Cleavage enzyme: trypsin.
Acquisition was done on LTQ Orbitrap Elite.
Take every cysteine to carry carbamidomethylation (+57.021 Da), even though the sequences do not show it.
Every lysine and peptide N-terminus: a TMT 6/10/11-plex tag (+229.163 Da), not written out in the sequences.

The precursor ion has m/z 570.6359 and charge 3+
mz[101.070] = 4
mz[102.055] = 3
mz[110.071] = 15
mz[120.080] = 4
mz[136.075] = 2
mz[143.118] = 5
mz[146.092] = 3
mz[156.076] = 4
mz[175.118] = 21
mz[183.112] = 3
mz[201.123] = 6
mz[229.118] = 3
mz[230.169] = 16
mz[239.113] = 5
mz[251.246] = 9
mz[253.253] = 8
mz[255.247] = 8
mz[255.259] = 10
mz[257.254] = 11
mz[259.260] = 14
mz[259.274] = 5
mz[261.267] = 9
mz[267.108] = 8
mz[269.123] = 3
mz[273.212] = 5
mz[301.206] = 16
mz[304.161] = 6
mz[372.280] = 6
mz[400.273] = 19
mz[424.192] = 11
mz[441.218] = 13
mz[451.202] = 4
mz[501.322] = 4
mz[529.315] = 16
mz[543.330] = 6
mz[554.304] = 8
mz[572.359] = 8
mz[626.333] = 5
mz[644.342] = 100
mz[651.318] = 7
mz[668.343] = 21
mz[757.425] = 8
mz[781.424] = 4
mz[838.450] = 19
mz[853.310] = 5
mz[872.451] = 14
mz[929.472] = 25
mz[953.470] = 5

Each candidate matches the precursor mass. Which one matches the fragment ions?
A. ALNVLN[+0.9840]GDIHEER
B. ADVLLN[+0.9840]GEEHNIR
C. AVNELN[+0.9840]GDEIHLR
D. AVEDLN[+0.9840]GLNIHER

Answer: D
The b and y ion matches total 3 for A, 3 for B, 3 for C and 15 for D.

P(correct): 99%
Fragment annotation: immonium E at 102.06 | immonium H at 110.07 | y1 at 175.12 | int. VE-28 at 201.12 | int. VE at 229.12 | tag ion at 230.17 | int. HE-28 at 239.11 | int. HE at 267.11 | a1 at 273.21 | b1 at 301.21 | y2 at 304.16 | a2 at 372.28 | b2 at 400.27 | y3-17 at 424.19 | y3 at 441.22 | a3 at 501.32 | b3 at 529.32 | y4 at 554.30 | b4-18 at 626.33 | b4 at 644.34 | y5-17 at 651.32 | y5 at 668.34 | b5 at 757.43 | y6 at 781.42 | y7 at 838.45 | b6 at 872.45 | b7 at 929.47 | y8 at 953.47